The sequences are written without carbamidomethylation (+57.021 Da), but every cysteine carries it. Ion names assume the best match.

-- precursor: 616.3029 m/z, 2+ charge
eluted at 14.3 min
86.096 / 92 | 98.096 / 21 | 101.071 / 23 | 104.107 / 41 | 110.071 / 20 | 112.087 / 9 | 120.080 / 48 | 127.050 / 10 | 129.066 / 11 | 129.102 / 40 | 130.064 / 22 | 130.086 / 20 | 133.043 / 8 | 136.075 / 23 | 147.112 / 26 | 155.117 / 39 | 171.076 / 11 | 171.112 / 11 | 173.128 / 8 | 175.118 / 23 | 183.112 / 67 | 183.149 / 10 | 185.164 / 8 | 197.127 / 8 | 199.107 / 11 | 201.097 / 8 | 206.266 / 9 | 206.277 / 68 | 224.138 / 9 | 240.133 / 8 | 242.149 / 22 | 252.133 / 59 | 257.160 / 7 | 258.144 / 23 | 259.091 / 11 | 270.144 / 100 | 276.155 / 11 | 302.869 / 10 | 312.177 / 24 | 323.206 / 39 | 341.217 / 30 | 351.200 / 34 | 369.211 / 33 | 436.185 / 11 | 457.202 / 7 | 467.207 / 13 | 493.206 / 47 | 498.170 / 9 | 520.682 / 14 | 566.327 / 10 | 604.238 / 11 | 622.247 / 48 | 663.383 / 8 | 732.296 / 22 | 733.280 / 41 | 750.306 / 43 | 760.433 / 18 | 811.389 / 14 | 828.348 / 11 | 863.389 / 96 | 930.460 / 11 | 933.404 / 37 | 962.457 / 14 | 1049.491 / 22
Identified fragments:
m/z 147.112: y(1)
m/z 276.155: y(2)
m/z 436.185: y(3)
m/z 493.206: y(4)
m/z 622.247: y(5)
m/z 750.306: y(6)
m/z 863.389: y(7)
m/z 962.457: y(8)
m/z 1049.491: y(9)
m/z 183.112: b(2)
m/z 270.144: b(3)
m/z 369.211: b(4)
m/z 129.102: y(1)-H2O
m/z 130.086: y(1)-NH3
m/z 258.144: y(2)-H2O
m/z 604.238: y(5)-H2O
m/z 732.296: y(6)-H2O
m/z 733.280: y(6)-NH3
m/z 252.133: b(3)-H2O
m/z 351.200: b(4)-H2O
m/z 98.096: a(1)
m/z 155.117: a(2)
m/z 242.149: a(3)
m/z 341.217: a(4)
m/z 86.096: immonium L/I
m/z 101.071: immonium Q
m/z 133.043: immonium C(cam)
Proposed peptide: [Delta:H(2)C(2)]-VGSVLQEGCEK (highly likely, 90%)
Calculated mass: 1230.5914 Da
Error: -0.2 ppm
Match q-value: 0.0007
Protein's organism: Mus musculus
Neutral mass: 1230.591 Da

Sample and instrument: The sample under study is from Mus musculus. Recorded for this sample: genotype: wild type; treatment: anti-DBT antibody pull-down. The enzyme used for digestion was trypsin. Instrument: Q Exactive; fragmentation: HCD.